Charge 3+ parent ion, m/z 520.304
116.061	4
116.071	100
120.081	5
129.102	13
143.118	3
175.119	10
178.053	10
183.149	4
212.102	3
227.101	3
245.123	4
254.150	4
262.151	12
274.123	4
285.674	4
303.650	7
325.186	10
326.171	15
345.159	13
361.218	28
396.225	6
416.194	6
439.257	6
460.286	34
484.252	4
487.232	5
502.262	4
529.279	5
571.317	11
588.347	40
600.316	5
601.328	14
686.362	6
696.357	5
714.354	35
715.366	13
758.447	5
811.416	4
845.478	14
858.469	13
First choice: KFPEVLSGLQVVSR 0.99
Mods: none; Elemental formula: C71H119N19O20; Monoisotopic mass: 1557.8879 Da; Cleavages seen: 10 of 13; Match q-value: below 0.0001; Protein match: Alpha-ketoglutarate decarboxylase (kgd, A0A9R0P5B5); Location: 1195-1208; Taxon: Amycolatopsis mediterranei; Measured neutral mass: 1557.890 Da
Ion assignments:
- 175.119: y1
- 262.151: y2
- 361.218: y3
- 460.286: y4
- 588.347: y5
- 758.447: y7
- 845.478: y8
- 502.262: b4
- 601.328: b5
- 858.469: b8
- 245.123: y2-NH3
- 571.317: y5-NH3
- 285.674: y5-H2O++
- 484.252: b4-H2O
- 227.101: internal PE
- 326.171: internal PEV
- 120.081: imm(F)

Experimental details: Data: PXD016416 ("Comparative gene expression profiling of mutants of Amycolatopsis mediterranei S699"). Organism(s): Amycolatopsis mediterranei S699. Recorded for this sample: material: cells. The digest was prepared with trypsin. The measurements were made on Q Exactive.